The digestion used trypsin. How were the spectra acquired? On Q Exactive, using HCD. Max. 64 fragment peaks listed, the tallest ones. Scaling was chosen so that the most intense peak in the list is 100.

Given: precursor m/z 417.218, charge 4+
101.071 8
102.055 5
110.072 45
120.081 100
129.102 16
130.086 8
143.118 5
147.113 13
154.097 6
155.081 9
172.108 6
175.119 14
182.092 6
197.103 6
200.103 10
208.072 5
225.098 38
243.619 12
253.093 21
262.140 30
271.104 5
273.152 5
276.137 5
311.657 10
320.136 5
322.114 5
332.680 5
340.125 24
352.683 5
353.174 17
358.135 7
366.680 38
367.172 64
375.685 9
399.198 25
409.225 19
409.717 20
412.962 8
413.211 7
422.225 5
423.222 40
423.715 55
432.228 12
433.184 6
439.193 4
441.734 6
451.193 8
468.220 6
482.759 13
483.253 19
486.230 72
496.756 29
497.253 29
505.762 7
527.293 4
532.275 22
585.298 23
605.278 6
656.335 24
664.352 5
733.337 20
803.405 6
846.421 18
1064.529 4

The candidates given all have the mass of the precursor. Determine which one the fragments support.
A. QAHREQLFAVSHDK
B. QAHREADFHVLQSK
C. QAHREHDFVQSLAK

Candidate A.

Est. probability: 99%
Identified fragments: y1 147.113, y2 262.140, y3 399.198, y4 486.230, y4 2+ 243.619, y5 585.298, y6 656.335, y7 803.405, b2 200.103, b5 2+ 311.657, b6 2+ 375.685, b7 2+ 432.228, b8 2+ 505.762, b11 3+ 423.222, y1-H2O 129.102, y1-NH3 130.086, y4-H2O 468.220, b2-H2O 182.092, b3-NH3 320.136, b5-NH3 605.278, b6-NH3 733.337, b6-H2O 2+ 366.680, b6-NH3 2+ 367.172, b7-NH3 846.421, b7-NH3 2+ 423.715, b8-H2O 2+ 496.756, b8-NH3 2+ 497.253, b9-NH3 1064.529, b9-H2O 2+ 532.275, a1 101.071, a2 172.108, precursor-NH3 4+ 412.962, int. SH-CO 197.103, int. SH 225.098, int. HD 253.093, int. SHD-H2O 322.114, int. SHD 340.125, int. VSHD 439.193, int. REQL 527.293, E immonium 102.055, H immonium 110.072, F immonium 120.081, precursor-NH3 4+ M+1 413.211